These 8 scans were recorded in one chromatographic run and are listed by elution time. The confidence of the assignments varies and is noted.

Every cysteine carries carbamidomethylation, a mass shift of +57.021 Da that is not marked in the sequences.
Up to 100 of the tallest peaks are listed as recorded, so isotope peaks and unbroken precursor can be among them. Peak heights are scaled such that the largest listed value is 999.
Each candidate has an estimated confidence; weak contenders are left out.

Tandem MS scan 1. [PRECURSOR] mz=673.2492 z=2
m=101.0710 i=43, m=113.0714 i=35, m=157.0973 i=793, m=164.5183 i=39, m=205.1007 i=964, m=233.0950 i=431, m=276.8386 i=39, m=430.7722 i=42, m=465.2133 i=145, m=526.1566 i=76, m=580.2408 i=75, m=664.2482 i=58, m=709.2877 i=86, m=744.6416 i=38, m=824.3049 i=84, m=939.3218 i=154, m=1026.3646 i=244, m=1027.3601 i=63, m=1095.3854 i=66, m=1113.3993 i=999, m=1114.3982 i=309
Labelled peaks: y4 at 465.2133, y5 at 580.2408, y6 at 709.2877, y7 at 824.3049, y8 at 939.3218, y9 at 1026.3646, y10 at 1113.3993, b2 at 233.0950, y10-H2O at 1095.3854, a2 at 205.1007, precursor-H2O++ at 664.2482, y9 M+1 at 1027.3601, y10 M+1 at 1114.3982
Candidates:
1. TMSSDDEDCSAK, 0.99

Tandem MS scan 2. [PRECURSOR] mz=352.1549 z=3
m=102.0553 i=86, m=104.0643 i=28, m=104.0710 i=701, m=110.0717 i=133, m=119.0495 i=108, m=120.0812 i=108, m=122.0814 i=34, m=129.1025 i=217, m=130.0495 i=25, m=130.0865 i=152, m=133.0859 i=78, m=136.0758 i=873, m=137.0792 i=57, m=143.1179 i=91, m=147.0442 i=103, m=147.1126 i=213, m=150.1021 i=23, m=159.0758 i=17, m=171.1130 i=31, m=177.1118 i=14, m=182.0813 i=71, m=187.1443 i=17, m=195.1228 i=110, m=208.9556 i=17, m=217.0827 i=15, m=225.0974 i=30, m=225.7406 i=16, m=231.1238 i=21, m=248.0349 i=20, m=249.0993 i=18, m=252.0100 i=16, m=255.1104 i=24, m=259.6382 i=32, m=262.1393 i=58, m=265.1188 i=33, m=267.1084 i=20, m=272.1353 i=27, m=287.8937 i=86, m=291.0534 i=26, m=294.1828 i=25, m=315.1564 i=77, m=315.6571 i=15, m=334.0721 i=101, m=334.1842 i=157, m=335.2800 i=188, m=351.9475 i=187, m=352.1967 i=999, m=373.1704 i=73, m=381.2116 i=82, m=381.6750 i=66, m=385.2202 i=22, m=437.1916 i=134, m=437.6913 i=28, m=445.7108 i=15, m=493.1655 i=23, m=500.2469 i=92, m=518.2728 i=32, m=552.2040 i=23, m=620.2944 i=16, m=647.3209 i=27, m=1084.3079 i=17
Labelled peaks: y1 at 147.1126, y2 at 294.1828, y3 at 381.2116, y4 at 518.2728, y4++ at 259.6382, y5 at 647.3209, y6++ at 381.6750, y1-H2O at 129.1025, y1-NH3 at 130.0865, y5-H2O++ at 315.1564, y7-H2O++ at 437.1916, a2 at 265.1188, internal HS at 225.0974, internal EH-H2O at 249.0993, internal EH at 267.1084, imm(E) at 102.0553, imm(H) at 110.0717, imm(F) at 120.0812, imm(Y) at 136.0758, imm(Y) M+1 at 137.0792, y5-H2O++ M+1 at 315.6571, y7-H2O++ M+1 at 437.6913
Candidates:
1. YEN(+0.98)EHSFK, 0.99

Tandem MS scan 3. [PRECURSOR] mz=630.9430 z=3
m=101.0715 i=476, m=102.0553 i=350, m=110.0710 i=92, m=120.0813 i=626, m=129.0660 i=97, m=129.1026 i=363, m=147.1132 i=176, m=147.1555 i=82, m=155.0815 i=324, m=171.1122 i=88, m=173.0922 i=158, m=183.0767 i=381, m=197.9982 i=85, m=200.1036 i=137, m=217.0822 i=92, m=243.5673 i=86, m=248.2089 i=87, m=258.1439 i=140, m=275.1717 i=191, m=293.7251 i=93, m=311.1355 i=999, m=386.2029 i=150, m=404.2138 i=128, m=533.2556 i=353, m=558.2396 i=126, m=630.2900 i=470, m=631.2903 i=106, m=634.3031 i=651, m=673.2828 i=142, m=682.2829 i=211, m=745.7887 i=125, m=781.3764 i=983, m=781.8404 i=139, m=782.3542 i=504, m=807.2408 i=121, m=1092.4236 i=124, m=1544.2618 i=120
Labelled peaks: y1 at 147.1132, y2 at 275.1717, y3 at 404.2138, y4 at 533.2556, y5 at 634.3031, y6 at 781.3764, y11++ at 682.2829, y13++ at 781.8404, y1-H2O at 129.1026, y2-NH3 at 258.1439, y3-H2O at 386.2029, y11-H2O++ at 673.2828, b2-H2O at 183.0767, b3-H2O at 311.1355, b10-H2O at 1092.4236, a1 at 102.0553, a2 at 173.0922, internal AQ at 200.1036, internal SE at 217.0822, imm(Q) at 101.0715, imm(H) at 110.0710, imm(F) at 120.0813
Candidates:
1. EAQAQHNN(+0.98)SEFTEEQK, 0.45
2. EAQAQHN(+0.98)NSEFTEEQK, 0.45

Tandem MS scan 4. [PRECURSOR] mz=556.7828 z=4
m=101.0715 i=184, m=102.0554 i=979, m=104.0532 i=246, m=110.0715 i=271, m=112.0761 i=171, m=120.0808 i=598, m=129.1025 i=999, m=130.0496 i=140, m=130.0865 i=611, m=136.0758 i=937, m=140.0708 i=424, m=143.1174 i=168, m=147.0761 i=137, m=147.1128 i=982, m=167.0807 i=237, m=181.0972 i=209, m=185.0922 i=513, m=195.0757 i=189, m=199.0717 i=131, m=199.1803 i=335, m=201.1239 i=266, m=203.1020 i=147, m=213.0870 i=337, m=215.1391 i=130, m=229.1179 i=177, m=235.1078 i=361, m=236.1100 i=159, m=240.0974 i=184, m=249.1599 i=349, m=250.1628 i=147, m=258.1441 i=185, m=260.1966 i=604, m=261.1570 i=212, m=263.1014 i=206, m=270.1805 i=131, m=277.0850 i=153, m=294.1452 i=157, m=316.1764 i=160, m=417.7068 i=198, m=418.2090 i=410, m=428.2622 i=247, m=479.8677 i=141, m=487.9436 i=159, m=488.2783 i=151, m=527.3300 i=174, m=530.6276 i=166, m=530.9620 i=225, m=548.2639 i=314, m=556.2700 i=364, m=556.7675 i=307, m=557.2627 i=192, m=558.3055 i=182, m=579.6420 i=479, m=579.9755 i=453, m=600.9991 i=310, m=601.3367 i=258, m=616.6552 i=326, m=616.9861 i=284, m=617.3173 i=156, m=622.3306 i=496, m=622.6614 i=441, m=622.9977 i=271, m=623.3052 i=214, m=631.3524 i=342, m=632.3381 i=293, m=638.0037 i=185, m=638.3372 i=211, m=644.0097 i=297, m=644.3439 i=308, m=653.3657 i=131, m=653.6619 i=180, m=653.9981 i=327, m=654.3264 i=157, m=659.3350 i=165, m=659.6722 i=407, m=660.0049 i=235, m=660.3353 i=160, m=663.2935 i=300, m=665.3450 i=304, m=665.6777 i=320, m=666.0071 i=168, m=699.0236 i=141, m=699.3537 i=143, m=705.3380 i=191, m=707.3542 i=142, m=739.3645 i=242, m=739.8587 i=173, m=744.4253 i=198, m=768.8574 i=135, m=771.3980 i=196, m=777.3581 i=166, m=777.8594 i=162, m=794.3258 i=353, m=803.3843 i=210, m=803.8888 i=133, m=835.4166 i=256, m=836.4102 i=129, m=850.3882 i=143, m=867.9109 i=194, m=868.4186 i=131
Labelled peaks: y1 at 147.1128, y2 at 260.1966, y10++ at 653.3657, y11+++ at 487.9436, y12+++ at 530.6276, y13+++ at 579.6420, y14+++ at 622.3306, y15+++ at 665.3450, y16+++ at 699.0236, y1-H2O at 129.1025, y1-NH3 at 130.0865, b2-H2O at 213.0870, a1 at 102.0554, a2 at 203.1020, imm(Q) at 101.0715, imm(M) at 104.0532, imm(Y) at 136.0758, y11+++ M+1 at 488.2783, y12+++ M+1 at 530.9620, y13+++ M+1 at 579.9755, y14+++ M+1 at 622.6614, y14+++ M+2 at 622.9977, y15+++ M+1 at 665.6777, y15+++ M+2 at 666.0071, y16+++ M+1 at 699.3537
Candidates:
1. ETEQM(+15.99)QRYNQRLIEELK, 0.99

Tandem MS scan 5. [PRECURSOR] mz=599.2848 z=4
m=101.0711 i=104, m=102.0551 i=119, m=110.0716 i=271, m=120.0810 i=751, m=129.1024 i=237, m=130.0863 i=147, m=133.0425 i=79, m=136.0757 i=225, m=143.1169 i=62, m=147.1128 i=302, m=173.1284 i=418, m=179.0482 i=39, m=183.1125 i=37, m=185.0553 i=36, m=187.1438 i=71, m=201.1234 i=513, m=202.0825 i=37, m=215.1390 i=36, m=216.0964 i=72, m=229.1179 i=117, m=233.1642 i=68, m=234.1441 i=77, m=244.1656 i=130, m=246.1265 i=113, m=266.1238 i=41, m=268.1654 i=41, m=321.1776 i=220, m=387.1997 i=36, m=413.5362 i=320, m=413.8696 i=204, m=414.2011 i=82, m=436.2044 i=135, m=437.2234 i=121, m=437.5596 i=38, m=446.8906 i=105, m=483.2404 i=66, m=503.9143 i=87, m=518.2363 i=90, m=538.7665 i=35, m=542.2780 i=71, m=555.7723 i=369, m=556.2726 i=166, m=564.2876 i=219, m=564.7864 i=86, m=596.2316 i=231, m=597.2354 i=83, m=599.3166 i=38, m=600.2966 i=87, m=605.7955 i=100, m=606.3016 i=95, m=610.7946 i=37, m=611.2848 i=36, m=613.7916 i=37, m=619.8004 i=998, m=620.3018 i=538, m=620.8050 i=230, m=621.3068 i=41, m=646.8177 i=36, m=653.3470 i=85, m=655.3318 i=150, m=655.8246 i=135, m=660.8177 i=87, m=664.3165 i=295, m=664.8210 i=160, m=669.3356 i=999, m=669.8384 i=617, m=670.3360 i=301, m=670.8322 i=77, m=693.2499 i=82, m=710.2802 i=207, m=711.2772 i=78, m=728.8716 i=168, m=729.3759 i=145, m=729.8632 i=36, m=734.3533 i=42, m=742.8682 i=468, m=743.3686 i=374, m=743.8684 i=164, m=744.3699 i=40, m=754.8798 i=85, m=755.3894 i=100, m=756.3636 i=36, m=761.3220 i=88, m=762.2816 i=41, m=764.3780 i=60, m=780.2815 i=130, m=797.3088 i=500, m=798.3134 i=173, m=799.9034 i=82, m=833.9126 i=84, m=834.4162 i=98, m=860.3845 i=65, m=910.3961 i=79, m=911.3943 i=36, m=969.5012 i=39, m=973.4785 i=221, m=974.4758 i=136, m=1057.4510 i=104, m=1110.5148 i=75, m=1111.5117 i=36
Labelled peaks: y1 at 147.1128, y2 at 234.1441, y3 at 321.1776, y4 at 436.2044, y5 at 596.2316, y6 at 710.2802, y7 at 797.3088, y8 at 910.3961, y9 at 1057.4510, b6 at 761.3220, b7 at 860.3845, b8 at 973.4785, b9++ at 555.7723, b10++ at 619.8004, b10+++ at 413.5362, b11++ at 669.3356, b12++ at 742.8682, y1-H2O at 129.1024, y1-NH3 at 130.0863, y6-NH3 at 693.2499, y7-NH3 at 780.2815, b10-H2O++ at 610.7946, b10-NH3++ at 611.2848, b11-NH3++ at 660.8177, b12-NH3++ at 734.3533, b14-H2O++ at 833.9126, b14-NH3++ at 834.4162, a1 at 133.0425, a2 at 246.1265, internal IS-CO at 173.1284, internal IS-H2O at 183.1125, internal IS at 201.1234, internal SN at 202.0825, internal LD at 229.1179, internal HQ at 266.1238, imm(Q) at 101.0711, imm(E) at 102.0551, imm(H) at 110.0716, imm(F) at 120.0810, b10+++ M+1 at 413.8696, b10+++ M+2 at 414.2011, b9++ M+1 at 556.2726, y5 M+1 at 597.2354, b10++ M+1 at 620.3018, b10++ M+2 at 620.8050, b10++ M+3 at 621.3068, b11++ M+1 at 669.8384, b11++ M+2 at 670.3360, b11++ M+3 at 670.8322, y6 M+1 at 711.2772, b12++ M+1 at 743.3686, b12++ M+2 at 743.8684, b12++ M+3 at 744.3699, y7 M+1 at 798.3134, y8 M+1 at 911.3943, b8 M+1 at 974.4758
Candidates:
1. CLDRSEVLHQVFISNCDSSK, 0.99

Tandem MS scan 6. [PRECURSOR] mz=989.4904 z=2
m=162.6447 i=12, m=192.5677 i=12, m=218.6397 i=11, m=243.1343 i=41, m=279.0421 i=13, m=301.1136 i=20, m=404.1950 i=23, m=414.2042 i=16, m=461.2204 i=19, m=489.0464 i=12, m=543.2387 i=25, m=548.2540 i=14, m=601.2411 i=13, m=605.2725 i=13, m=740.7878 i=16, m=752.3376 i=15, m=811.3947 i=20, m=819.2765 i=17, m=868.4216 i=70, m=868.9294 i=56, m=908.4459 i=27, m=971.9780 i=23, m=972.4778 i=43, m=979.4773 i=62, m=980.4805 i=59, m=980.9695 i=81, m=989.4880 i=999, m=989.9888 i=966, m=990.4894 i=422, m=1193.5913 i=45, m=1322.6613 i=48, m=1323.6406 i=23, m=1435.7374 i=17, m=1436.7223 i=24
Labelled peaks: y3 at 404.1950, y4 at 461.2204, y5 at 548.2540, y6 at 605.2725, y7 at 752.3376, y8 at 908.4459, y9 at 979.4773, y11 at 1193.5913, y12 at 1322.6613, y13 at 1435.7374, y15++ at 811.3947, y16++ at 868.4216, b2 at 243.1343, b4 at 414.2042, b5 at 543.2387, precursor-NH3++ at 980.9695, precursor++ at 989.4880, internal ENG at 301.1136, y16++ M+1 at 868.9294, y9 M+1 at 980.4805, precursor++ M+1 at 989.9888, precursor++ M+2 at 990.4894
Candidates:
1. LENGEIETIARFGSGPCK, 0.99

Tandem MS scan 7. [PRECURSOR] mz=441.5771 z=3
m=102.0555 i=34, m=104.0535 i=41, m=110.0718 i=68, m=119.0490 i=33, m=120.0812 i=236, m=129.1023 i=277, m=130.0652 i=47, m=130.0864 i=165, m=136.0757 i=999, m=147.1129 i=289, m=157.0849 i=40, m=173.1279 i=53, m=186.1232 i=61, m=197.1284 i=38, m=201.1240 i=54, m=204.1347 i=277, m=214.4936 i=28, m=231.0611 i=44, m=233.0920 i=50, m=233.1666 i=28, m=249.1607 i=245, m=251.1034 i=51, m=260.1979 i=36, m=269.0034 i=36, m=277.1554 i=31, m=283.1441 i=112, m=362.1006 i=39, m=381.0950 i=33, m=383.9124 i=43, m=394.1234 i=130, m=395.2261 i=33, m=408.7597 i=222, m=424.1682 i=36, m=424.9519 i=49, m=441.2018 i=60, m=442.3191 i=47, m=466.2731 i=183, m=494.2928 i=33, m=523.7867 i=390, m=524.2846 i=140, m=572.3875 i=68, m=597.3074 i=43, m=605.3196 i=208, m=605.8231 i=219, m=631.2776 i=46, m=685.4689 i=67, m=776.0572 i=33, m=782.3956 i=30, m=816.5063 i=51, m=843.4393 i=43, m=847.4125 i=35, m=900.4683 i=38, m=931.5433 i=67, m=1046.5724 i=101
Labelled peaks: y1 at 147.1129, y2 at 204.1347, y5 at 572.3875, y6 at 685.4689, y7 at 816.5063, y7++ at 408.7597, y8 at 931.5433, y8++ at 466.2731, y9 at 1046.5724, y9++ at 523.7867, y10++ at 605.3196, b2 at 277.1554, y1-H2O at 129.1023, y1-NH3 at 130.0864, y2-H2O at 186.1232, a2 at 249.1607, internal DD at 231.0611, internal DDM at 362.1006, internal YDD at 394.1234, imm(M) at 104.0535, imm(Y) at 136.0757, y9++ M+1 at 524.2846, y10++ M+1 at 605.8231
Candidates:
1. LYDDMIRLVGK, 0.99

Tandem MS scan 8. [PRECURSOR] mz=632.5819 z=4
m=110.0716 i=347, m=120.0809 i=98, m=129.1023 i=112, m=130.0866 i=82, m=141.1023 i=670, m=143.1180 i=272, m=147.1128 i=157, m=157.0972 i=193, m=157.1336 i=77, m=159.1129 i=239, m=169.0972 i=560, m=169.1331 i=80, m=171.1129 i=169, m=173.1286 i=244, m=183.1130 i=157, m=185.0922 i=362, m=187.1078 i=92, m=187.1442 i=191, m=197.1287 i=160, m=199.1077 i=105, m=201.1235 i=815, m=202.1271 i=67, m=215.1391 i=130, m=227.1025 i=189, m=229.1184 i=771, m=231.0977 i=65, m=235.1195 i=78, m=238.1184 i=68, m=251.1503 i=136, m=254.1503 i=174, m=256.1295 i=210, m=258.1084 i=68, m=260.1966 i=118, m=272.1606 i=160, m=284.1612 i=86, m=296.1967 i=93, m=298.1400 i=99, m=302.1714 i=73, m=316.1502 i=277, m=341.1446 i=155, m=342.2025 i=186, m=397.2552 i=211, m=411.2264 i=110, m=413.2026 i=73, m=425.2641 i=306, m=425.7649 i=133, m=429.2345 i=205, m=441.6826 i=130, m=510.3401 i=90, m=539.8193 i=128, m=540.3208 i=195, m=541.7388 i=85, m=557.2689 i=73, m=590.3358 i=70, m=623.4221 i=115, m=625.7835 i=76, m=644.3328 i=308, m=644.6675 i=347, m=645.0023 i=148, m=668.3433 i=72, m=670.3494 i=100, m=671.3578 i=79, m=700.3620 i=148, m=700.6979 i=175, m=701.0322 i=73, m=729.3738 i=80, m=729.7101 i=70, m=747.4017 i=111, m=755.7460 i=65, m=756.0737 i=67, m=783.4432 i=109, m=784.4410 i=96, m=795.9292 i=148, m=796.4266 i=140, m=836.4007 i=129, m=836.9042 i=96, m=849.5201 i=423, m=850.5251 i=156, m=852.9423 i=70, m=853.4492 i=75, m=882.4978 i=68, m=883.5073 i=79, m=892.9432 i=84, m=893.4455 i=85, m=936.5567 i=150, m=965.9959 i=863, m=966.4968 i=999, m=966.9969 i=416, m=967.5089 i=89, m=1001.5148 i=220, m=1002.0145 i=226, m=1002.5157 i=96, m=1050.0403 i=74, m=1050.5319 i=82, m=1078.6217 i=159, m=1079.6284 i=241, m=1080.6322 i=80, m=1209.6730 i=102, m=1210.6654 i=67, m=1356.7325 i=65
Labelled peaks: y1 at 147.1128, y2 at 260.1966, y3 at 397.2552, y4 at 510.3401, y5 at 623.4221, y7 at 849.5201, y7++ at 425.2641, y8 at 936.5567, y10 at 1209.6730, y11 at 1356.7325, y12++ at 747.4017, y13++ at 795.9292, y14++ at 852.9423, y16++ at 965.9959, y16+++ at 644.3328, y17++ at 1001.5148, y18++ at 1050.0403, y18+++ at 700.3620, y19+++ at 729.3738, b2 at 229.1184, b3 at 342.2025, b4 at 429.2345, y1-H2O at 129.1023, y1-NH3 at 130.0866, b4-H2O at 411.2264, a2 at 201.1235, internal PA-CO at 141.1023, internal SP-CO at 157.0972, internal PA at 169.0972, internal SP at 185.0922, internal PE-CO at 199.1077, internal PE at 227.1025, internal PH at 235.1195, internal SPA-H2O at 238.1184, internal LH at 251.1503, internal SPA at 256.1295, internal APE at 298.1400, internal DIS at 316.1502, internal PEN at 341.1446, internal DISP at 413.2026, imm(H) at 110.0716, imm(F) at 120.0809, a2 M+1 at 202.1271, y7++ M+1 at 425.7649, y16+++ M+1 at 644.6675, y16+++ M+2 at 645.0023, y18+++ M+1 at 700.6979, y18+++ M+2 at 701.0322, y19+++ M+1 at 729.7101, y13++ M+1 at 796.4266, y7 M+1 at 850.5251, y14++ M+1 at 853.4492, y16++ M+1 at 966.4968, y16++ M+2 at 966.9969, y17++ M+1 at 1002.0145, y17++ M+2 at 1002.5157
Candidates:
1. IDISPAPENPHFCLSPELLHIK, 0.99

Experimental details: Sample origin: Homo sapiens. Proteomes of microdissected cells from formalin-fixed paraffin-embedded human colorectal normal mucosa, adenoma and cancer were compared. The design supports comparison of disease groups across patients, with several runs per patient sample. The sample: material: colorectal tissue, microdissected cells (FFPE); clinical group: cancer. Digestion of the proteins employed trypsin. Dissociation method: HCD.